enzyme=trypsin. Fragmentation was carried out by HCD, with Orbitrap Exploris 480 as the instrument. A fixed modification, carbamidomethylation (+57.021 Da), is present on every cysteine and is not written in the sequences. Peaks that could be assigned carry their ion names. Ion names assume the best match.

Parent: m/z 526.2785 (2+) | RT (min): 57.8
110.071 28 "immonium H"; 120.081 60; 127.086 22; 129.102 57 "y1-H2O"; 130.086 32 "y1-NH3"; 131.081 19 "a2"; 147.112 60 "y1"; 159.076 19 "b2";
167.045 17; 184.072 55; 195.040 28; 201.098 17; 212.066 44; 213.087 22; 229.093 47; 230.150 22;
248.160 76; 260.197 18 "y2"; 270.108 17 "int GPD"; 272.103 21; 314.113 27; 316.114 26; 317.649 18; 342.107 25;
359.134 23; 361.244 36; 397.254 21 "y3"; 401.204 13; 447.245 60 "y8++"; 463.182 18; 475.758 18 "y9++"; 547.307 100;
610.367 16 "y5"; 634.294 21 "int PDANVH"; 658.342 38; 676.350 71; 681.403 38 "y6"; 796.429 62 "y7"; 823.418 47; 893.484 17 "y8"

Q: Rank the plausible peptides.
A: TGPDANVHLK
ID confidence: very strong, 99%

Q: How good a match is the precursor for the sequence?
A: That is an error of -3.2 ppm, since the calculated m/z is 526.2802.

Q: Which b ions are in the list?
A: b2.